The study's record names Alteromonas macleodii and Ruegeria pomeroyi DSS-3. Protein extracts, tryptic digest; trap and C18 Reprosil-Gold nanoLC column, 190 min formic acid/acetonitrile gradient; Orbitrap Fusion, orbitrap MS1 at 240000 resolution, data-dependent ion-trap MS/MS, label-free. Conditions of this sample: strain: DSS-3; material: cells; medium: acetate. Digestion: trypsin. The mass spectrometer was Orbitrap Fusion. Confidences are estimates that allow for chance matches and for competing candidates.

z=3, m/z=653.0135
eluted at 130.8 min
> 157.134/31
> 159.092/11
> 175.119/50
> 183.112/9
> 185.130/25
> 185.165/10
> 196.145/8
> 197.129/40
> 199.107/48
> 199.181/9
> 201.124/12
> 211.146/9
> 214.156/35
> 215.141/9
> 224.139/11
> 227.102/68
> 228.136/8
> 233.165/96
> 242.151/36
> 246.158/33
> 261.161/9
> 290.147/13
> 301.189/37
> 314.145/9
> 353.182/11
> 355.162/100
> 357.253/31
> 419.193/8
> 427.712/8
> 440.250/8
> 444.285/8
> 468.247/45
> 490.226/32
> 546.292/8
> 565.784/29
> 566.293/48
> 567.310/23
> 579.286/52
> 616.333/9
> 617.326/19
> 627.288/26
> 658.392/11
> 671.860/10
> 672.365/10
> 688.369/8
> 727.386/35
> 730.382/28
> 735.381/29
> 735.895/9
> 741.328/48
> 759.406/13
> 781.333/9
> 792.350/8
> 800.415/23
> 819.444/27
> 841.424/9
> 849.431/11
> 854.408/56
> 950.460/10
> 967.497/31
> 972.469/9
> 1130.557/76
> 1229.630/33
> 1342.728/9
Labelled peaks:
y1 +R: 175.119
y2 +D: 290.147
y3 +E: 419.193
y4 +A: 490.226
y5 +H: 627.288
y5^2: 314.145
y6 +N: 741.328
y7 +L: 854.408
y7^2: 427.712
y8 +I: 967.497
y9 +Y: 1130.557
y9^2: 565.784
y10 +V: 1229.630
y11 +L: 1342.728
y11^2: 671.860
y12^2 +Q: 735.895
y13^2 +E: 800.415
y14^3 +P: 566.293
b2 +LF: 261.161
y8-17: 950.460
y12-17^2: 727.386
a2: 233.165
internal PEQ: 355.162
internal PEQL: 468.247
internal PEQLVY: 730.382
y11^2 13C: 672.365
Proposed sequence: LFPEQLVYILNHAEDR - 90%
Formula: C90H137N23O26
Error: +4.2 ppm
Source protein: 3-methylmercaptopropionyl-CoA ligase (dmdB, Q5LRT0)
Precursor neutral mass: 1956.019 Da
Order not fixed by the main ion series: L1-F2